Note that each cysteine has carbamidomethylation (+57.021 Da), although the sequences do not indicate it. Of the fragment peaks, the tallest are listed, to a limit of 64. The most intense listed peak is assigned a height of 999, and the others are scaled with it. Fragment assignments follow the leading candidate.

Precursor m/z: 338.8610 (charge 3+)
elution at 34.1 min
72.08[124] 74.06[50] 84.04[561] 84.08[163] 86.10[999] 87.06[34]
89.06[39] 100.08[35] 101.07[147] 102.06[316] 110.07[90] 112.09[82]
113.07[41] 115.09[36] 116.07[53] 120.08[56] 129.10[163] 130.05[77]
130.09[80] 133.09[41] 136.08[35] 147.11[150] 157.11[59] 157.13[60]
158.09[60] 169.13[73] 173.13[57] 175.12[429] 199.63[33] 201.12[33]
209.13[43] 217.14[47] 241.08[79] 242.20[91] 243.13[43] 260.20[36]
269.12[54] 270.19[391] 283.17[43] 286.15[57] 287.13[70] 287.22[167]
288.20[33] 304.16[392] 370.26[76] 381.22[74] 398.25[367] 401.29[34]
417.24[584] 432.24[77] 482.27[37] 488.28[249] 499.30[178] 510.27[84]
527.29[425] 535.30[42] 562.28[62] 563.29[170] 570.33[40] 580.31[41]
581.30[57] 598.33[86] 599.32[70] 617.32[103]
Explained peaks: 86.10 -> immonium L/I, 417.24 -> y3, 84.04 -> immonium E-H2O, 175.12 -> y1, 527.29 -> b4, 304.16 -> y2, 270.19 -> b2, 398.25 -> b3, 102.06 -> immonium E, 488.28 -> y4, 499.30 -> a4, 101.07 -> immonium Q, 617.32 -> y5, 242.20 -> a2, 598.33 -> b5, 510.27 -> b4-NH3, 112.09 -> immonium R-NH3, 370.26 -> a3, 381.22 -> b3-NH3, 287.13 -> y2-NH3, 158.09 -> y1-NH3, 157.11 -> y1-H2O, 286.15 -> y2-H2O, 581.30 -> b5-NH3, 243.13 -> internal-LE, 209.13 -> y3++, 570.33 -> a5, 199.63 -> b3++
Peptide matches:
1. RLQEALER (99%)
Modifications: none; Molecular formula: C42H75N15O14; Precursor mass error: -0.6 ppm; Backbone bonds with an ion: 6 of 7; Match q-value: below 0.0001; Source protein: Caldesmon 1 (Cald1, E9QA15); Position in protein: 110-117; Measured neutral mass: 1013.561 Da

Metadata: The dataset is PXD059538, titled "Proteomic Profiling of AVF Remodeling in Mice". Organism: Mus musculus. Conditions of this sample: material: inferior vena cava tissue; time: postoperative day 7. The peptides result from digestion with trypsin. Which instrument? Q Exactive HF.